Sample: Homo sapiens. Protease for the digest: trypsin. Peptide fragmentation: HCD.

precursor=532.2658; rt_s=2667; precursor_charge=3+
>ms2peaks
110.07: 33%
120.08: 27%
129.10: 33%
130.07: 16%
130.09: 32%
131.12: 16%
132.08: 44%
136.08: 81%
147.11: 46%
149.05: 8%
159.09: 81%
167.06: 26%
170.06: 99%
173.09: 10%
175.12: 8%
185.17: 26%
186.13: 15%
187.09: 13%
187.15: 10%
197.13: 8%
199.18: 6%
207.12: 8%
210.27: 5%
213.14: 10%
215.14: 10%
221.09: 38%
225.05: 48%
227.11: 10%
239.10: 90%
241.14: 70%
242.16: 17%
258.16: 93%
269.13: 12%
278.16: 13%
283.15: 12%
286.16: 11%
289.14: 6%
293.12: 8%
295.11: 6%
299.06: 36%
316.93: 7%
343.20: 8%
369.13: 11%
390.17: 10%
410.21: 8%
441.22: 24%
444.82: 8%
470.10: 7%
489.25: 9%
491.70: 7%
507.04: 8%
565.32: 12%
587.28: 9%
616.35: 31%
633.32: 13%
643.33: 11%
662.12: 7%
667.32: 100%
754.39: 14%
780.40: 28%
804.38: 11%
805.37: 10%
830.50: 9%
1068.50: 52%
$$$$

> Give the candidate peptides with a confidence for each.
WVLQTYHPEYMK
ID confidence: 0.99
Lower-ranked matches: none close

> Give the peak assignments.
110.07 immonium H
129.10 y1-H2O+
130.09 y1-NH3+
136.08 immonium Y
147.11 y1+
159.09 immonium W
258.16 a2+
278.16 y2+
286.16 b2+
343.20 internal LQT
390.17 internal PEY
441.22 y3+
667.32 y5+
804.38 y6+
1068.50 y8+

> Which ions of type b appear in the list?
b2.

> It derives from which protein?
Rhomboid-related protein 1 (RHBDL1, O75783), residues 221 to 232.